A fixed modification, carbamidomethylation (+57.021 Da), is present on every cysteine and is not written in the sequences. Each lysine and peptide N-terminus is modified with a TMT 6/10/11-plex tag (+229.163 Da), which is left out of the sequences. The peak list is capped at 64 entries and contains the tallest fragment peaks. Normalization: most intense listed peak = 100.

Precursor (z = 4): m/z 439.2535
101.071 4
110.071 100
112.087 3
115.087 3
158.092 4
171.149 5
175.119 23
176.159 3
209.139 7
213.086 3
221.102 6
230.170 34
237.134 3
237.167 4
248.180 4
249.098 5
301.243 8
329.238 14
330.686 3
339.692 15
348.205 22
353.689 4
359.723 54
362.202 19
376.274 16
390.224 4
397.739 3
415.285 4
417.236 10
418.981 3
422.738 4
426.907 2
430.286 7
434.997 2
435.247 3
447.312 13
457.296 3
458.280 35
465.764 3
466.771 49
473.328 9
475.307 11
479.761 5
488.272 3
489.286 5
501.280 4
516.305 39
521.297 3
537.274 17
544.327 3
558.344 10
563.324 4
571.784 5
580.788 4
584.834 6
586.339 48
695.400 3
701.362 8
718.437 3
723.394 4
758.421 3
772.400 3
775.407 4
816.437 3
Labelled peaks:
175.12	y1 +R
718.44	y4 +GKE
359.72	y4++
417.24	y5++ +D
466.77	y6++ +V
516.31	y7++ +V
584.83	y8++ +H
390.22	y8+++
329.24	b1 +V
458.28	b2 +E
586.34	b3 +Q
723.39	b4 +H
362.20	b4++
158.09	y1-NH3
816.44	y5-NH3
353.69	b4-NH3++
301.24	a1
430.29	a2
558.34	a3
695.40	a4
435.00	p-NH3++++
209.14	internal-HV-CO
237.13	internal-HV
415.29	internal-GK
544.33	internal-GKE
101.07	imm(Q)
110.07	imm(H)
112.09	imm(R-NH3)
230.17	intact tag
435.25	p-NH3++++ 13C
Candidates: {"VEQHVVDGKER": 0.99}
Calculated monoisotopic mass: 1752.9888 Da; Precursor mass error: -2.2 ppm; Intensity explained: 71%; From protein: RNA-splicing ligase RtcB homolog (Rtcb, Q99LF4); Protein positions: 358-368; Protein's organism: Mus musculus; Observed mass: 1752.985 Da; Order not fixed by the main ion series: G8-E10

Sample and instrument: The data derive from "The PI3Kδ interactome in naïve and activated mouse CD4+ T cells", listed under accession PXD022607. The sample was sourced from Mus musculus. Sample details: material: CD4+ T cell blasts; extract: streptavidin affinity purification; mixed: p110δ-AviTag vs control pull-down, unstimulated vs TCR-stimulated. The digestion used trypsin. Spectra were recorded on Q Exactive Plus using HCD fragmentation.